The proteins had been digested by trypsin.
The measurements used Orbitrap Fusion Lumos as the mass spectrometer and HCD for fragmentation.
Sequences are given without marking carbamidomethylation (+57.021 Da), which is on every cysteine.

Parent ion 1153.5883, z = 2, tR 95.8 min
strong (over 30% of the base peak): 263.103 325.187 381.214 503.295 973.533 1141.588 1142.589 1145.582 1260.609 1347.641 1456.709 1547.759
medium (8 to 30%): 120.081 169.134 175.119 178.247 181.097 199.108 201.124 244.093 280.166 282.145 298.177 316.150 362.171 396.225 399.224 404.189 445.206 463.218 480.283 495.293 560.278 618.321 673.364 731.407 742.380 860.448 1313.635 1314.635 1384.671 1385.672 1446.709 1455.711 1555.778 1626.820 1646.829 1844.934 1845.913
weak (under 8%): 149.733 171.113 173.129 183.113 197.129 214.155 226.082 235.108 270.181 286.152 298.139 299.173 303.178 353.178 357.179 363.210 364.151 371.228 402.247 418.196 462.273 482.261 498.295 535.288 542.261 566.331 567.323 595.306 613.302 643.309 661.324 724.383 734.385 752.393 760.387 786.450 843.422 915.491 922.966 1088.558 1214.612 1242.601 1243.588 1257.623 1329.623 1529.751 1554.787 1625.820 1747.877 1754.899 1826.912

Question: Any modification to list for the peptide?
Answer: The answer is no.

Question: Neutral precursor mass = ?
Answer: Evaluating 2 × (m/z − 1.00728) gives 2305.162 Da.

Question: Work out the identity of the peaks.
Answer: y1 (175.119) | y3 (404.189) | y5 (560.278) | y6 (673.364) | y7 (786.450) | y8 (915.491) | y10 (1141.588) | y12 (1313.635) | y13 (1384.671) | y14 (1455.711) | y15 (1554.787) | y16 (1625.820) | b2 (244.093) | b3 (357.179) | b7 (752.393) | b2-H2O (226.082) | b5-H2O (535.288) | b7-H2O (734.385) | y10 isotope (1142.589) | y12 isotope (1314.635) | y13 isotope (1385.672) | y14 isotope (1456.709) | y16 isotope (1626.820)

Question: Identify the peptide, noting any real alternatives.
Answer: ENLPVQAVAAGDPEEILGVNDR (confidence 99%)
Apparently also in the isolation window: FDVTPTVTVSDGDLEIDTVQR (2+, m/z 1154.08): b2 (263.103) | y2 (303.178) | b3 (362.171) | y3 (402.247) | b4 (463.218) | y4 (503.295) | y5 (618.321) | b6 (661.324) | y6 (731.407) | b7 (760.387) | y7 (860.448) | y8 (973.533) | y9 (1088.558) | y10 (1145.582) | y11 (1260.609) | y12 (1347.641) | y13 (1446.709) | y14 (1547.759) | y15 (1646.829) | y16 (1747.877) | y17 (1844.934)